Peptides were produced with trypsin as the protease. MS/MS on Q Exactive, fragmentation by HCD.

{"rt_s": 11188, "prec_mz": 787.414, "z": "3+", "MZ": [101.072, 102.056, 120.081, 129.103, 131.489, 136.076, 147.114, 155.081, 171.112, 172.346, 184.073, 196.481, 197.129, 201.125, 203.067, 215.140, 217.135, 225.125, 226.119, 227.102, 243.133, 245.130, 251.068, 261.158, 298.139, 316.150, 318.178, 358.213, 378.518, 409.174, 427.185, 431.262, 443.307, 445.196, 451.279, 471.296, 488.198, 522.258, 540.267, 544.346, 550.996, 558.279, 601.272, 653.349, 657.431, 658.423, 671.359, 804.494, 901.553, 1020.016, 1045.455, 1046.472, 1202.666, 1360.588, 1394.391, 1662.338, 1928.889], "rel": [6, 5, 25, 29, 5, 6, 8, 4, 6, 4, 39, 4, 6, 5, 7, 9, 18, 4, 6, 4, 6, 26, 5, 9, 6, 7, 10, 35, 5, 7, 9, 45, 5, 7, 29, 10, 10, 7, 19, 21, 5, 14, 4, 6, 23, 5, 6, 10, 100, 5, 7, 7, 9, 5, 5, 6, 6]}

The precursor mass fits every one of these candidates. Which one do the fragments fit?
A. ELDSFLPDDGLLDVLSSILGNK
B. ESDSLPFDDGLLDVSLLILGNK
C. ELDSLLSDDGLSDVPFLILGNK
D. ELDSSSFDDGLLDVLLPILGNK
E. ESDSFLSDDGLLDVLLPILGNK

Option C. Looking at matched b and y ions, we get 7 for A, 6 for B, 16 for C, 7 for D and 5 for E.

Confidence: 99%
Assignments:
102.056 → a1
120.081 → imm F
129.103 → y1-H2O
147.114 → y1
171.112 → internal GL
197.129 → internal VP
201.125 → internal SL
203.067 → internal DS
215.140 → a2
217.135 → internal PF-CO
225.125 → b2-H2O
243.133 → b2
245.130 → internal PF
261.158 → y2
298.139 → internal LDS-H2O
316.150 → internal LDS
318.178 → y3
358.213 → internal PFL
427.185 → b4-H2O
431.262 → y4
445.196 → b4
451.279 → y8²⁺
471.296 → internal PFLI
540.267 → b5-H2O
544.346 → y5
558.279 → b5
653.349 → b6-H2O
657.431 → y6
671.359 → b6
804.494 → y7
901.553 → y8
1045.455 → b10
1202.666 → y11
1360.588 → b13